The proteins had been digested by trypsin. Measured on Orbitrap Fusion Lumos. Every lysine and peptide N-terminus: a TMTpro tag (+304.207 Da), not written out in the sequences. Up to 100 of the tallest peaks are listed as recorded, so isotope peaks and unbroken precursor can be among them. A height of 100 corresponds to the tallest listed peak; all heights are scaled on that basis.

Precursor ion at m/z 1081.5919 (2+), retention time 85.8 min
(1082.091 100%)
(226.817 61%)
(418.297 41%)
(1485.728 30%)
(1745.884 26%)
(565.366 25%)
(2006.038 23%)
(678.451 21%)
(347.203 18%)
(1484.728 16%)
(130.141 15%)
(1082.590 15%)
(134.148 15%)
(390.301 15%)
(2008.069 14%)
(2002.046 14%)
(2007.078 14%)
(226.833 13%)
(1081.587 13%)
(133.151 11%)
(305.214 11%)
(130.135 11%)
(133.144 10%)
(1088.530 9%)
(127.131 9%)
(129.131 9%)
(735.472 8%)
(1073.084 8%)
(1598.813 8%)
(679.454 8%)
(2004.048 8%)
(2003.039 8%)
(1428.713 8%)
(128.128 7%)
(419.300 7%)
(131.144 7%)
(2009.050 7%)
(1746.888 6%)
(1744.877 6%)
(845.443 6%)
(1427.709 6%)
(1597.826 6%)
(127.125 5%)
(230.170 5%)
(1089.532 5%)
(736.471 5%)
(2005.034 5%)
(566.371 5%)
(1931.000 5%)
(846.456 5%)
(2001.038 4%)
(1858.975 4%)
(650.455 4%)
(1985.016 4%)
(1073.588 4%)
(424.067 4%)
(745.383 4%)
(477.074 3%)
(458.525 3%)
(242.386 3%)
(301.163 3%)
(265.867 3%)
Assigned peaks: y3 347.203; y8 845.443; y10 1088.530; y13 1427.709; y14 1484.728; y15 1597.826; y16 1744.877; b1 418.297; b2 565.366; b3 678.451; b4 735.472; a1 390.301; a3 650.455; parent-NH3²⁺ 1073.084; parent²⁺ 1081.587; intact tag 305.214; reporter 127.125; reporter 127.131; reporter 128.128; reporter 129.131; reporter 130.135; reporter 130.141; reporter 131.144; reporter 133.144; reporter 133.151; reporter 134.148; b1 13C 419.300; b2 13C 566.371; b3 13C 679.454; b4 13C 736.471; parent-NH3²⁺ 13C 1073.588; y10 13C 1089.532; y13 13C 1428.713
Ranking:
1. IFLGPIENEAQLADATR, probability 0.45
2. anything else, probability 0.55
Precursor neutral mass: 2161.169 Da